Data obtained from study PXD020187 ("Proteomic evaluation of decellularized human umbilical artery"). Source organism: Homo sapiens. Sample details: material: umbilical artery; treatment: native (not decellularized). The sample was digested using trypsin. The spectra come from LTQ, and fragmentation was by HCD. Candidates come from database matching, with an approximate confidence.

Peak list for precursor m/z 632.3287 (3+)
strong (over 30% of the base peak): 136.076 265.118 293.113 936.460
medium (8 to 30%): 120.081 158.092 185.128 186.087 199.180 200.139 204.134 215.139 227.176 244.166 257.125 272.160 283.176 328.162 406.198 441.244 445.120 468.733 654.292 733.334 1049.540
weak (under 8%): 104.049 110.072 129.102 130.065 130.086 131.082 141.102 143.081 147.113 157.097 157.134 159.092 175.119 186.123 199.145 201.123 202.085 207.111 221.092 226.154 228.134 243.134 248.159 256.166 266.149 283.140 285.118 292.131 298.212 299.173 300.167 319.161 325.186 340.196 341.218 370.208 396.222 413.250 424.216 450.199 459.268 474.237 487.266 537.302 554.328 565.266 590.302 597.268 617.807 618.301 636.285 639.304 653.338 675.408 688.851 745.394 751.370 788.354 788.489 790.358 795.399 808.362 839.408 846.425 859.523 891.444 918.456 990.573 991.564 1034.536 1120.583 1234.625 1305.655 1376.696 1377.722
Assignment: YEILAANAIPK(+57.02)GFMDGK 90%
Modifications: carbamidomethylation on K11
Calculated monoisotopic mass: 1893.9659 Da
Mass error: -0.8 ppm
Explained intensity: 72%
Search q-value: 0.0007
Protein match: Myosin-11 (MYH11, P35749)
Protein positions: 728-744
Neutral mass: 1893.964 Da
Order not shown by the fragments: Y1-E2
Peak annotations:
147.113 → y1
204.134 → y2
319.161 → y3
450.199 → y4
597.268 → y5
654.292 → y6
839.408 → y7
936.460 → y8
468.733 → y8(2+)
1049.540 → y9
1120.583 → y10
1234.625 → y11
1305.655 → y12
653.338 → y12(2+)
1376.696 → y13
688.851 → y13(2+)
745.394 → y14(2+)
293.113 → b2
406.198 → b3
129.102 → y1-H2O
130.086 → y1-NH3
186.123 → y2-H2O
636.285 → y6-H2O
918.456 → y8-H2O
265.118 → a2
143.081 → internal-AA
157.134 → internal-LA-CO
158.092 → internal-AN-CO
185.128 → internal-LA
186.087 → internal-AN
199.180 → internal-IL-CO
215.139 → internal-EI-CO
227.176 → internal-IL
243.134 → internal-EI
256.166 → internal-LAA
257.125 → internal-AAN
283.176 → internal-PK(+57.02)
298.212 → internal-ILA
299.173 → internal-NAI
328.162 → internal-AANA
340.196 → internal-PK(+57.02)G
370.208 → internal-LAAN
396.222 → internal-NAIP
487.266 → internal-PK(+57.02)GF
733.334 → internal-PK(+57.02)GFMD
120.081 → immonium F
136.076 → immonium Y